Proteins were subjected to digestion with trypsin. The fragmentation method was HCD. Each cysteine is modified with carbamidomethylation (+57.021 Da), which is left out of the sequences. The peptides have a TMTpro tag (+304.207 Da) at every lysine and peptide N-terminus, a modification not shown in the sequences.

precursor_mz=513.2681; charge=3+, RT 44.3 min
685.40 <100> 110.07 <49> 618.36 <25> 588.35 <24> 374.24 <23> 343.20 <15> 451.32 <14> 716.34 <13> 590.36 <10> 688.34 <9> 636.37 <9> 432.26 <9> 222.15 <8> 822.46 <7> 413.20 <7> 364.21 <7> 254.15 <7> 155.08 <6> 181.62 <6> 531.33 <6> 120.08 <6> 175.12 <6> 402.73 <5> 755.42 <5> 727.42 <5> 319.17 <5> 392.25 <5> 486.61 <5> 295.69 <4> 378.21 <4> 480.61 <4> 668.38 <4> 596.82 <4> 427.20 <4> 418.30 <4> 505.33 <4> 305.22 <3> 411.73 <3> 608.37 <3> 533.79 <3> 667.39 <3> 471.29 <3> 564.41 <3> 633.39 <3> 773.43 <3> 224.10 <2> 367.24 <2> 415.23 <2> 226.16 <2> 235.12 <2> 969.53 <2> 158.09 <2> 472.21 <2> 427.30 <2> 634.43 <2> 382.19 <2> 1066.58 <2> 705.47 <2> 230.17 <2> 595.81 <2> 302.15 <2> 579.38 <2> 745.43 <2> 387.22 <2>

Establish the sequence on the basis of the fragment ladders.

Precursor record: m/z 513.2681 | charge 3+ | neutral mass 1536.782 Da.

y series, C-terminal residue first, counted from water plus a proton (19.018):
y1 175.12: +156.10 = R
y3 319.17: +144.05 = perhaps G + S (order unknown)
y4 432.26: +113.09 = L/I
y5 531.33: +99.07 = V
y6 588.35: +57.02 = G
y7 685.40: +97.05 = P
y8 822.46: +137.06 = H
y9 969.53: +147.07 = F
y10 1066.58: +97.05 = P
Subtract the last y ion from the whole peptide (MH+): 471.21 = S(+79.97) with the terminal +304.21

For the b series, read from the N-terminus and start from a proton (1.007):
b1 472.21: +471.20 = S(+79.97) with the terminal +304.21
b3 716.34: +244.13 = perhaps F + P, or L/I + M (order unknown)

That gives S[Phospho]PFHPGVL[gap 144.05]R; these steps do not settle the rest. Any L could be I.

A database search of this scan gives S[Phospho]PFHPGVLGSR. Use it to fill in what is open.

144.05: GS, 144.053 by calculation
Total: 1536.777 Da calculated, 1536.782 Da from the precursor.

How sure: 99%
Explained peaks: 110.07 immonium H | 120.08 immonium F | 155.08 PG internal | 158.09 y(1)-NH3 | 175.12 y(1) | 235.12 HP internal | 254.15 PGV internal | 302.15 y(3)-NH3 | 305.22 cleaved tag | 319.17 y(3) | 343.20 y(7)^2 | 367.24 PGVL internal | 378.21 b(4)-H3PO4^2 | 382.19 PFH internal | 402.73 y(8)-H2O^2 | 411.73 y(8)^2 | 415.23 y(4)-NH3 | 427.20 b(4)^2 | 432.26 y(4) | 471.29 b(2)-H3PO4 | 472.21 b(1) | 480.61 p-H3PO4^3 | 531.33 y(5) | 533.79 y(10)^2 | 588.35 y(6) | 618.36 b(3)-H3PO4 | 667.39 y(7)-H2O | 668.38 y(7)-NH3 | 685.40 y(7) | 688.34 a(3) | 716.34 b(3) | 755.42 b(4)-H3PO4 | 822.46 y(8) | 969.53 y(9) | 1066.58 y(10)